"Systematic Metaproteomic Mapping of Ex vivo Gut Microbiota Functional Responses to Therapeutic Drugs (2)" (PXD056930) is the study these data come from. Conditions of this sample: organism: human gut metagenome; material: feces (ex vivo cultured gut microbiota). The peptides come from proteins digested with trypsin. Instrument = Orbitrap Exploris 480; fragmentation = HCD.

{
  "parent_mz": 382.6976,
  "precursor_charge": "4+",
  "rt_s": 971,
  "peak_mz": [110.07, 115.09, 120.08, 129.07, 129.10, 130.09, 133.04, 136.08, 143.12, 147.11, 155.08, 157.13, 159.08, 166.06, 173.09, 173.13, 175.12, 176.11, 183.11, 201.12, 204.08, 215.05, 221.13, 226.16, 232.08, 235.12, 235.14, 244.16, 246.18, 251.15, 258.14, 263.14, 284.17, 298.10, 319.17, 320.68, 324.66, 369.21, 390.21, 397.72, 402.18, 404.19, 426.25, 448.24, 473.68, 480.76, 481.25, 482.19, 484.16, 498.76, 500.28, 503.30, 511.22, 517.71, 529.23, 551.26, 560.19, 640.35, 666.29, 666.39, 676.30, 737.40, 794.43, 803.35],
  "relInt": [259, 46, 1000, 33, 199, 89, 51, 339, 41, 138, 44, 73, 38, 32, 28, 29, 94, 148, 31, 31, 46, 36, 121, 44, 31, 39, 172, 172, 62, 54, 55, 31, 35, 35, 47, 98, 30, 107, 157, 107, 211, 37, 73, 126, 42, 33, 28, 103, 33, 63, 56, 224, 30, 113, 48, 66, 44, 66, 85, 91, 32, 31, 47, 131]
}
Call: ERGEGFQQAVAAHK (probable, 90%)
Molecular formula: C65H102N22O21 | Calculated monoisotopic mass: 1526.7590 Da | Bond coverage: 5 of 13 | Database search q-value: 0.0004 | Measured neutral mass: 1526.761 Da | Residues the ladder does not order: E1-G5, Q7-V10
Ion assignments: 120.08: immonium F; 110.07: immonium H; 129.10: y1-H2O; 147.11: y1; 130.09: y1-NH3; 426.25: y4; 529.23: b5; 404.19: int FQQ; 284.17: y2; 676.30: b6; 511.22: b5-H2O
Likely co-fragmented peptide: FTTGPHLAGSR, 3+, precursor 381.87. Ions: 175.12: y1; 319.17: y3; 390.21: y4; 640.35: y6; 737.40: y7; 794.43: y8